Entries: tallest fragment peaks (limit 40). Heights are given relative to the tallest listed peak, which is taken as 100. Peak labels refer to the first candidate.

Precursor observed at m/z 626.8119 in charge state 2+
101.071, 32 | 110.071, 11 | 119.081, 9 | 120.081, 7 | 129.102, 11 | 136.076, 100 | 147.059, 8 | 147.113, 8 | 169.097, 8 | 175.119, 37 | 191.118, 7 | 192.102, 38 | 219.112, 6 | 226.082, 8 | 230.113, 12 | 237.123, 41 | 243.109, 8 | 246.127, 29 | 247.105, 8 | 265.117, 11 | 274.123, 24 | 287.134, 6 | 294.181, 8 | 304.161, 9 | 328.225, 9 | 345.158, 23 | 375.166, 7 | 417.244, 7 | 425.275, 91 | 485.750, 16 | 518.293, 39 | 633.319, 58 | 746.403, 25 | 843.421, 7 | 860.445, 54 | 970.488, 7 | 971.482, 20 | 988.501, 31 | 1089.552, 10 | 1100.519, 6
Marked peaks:
175.12 → y1 +R
304.16 → y2 +E
417.24 → y3 +L
518.29 → y4 +T
633.32 → y5 +D
746.40 → y6 +I
860.45 → y7 +N
988.50 → y8 +Q
1089.55 → y9 +T
265.12 → b2 +YT
287.13 → y2-NH3
843.42 → y7-NH3
970.49 → y8-H2O
971.48 → y8-NH3
485.75 → y8-H2O++
247.11 → b2-H2O
375.17 → b3-H2O
237.12 → a2
230.11 → internal TQ
243.11 → internal QN
101.07 → immonium Q
136.08 → immonium Y
Putative IDs: {"YTQNIDTLER": "99%"}
Calculated monoisotopic mass: 1251.6095 Da; Error: -0.2 ppm; Share of listed intensity explained: 64%; Bonds covered: 9 of 9; Source protein: NAD-dependent protein deacetylase sirtuin-2 (SIRT2, Q8IXJ6); Neutral mass: 1251.609 Da

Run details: Taxon: Homo sapiens. Sample details: run type: fraction series; material: post-mortem brain tissue; clinical group: dementia; fraction: ERLIC fraction 07. How were the ions fragmented? By HCD.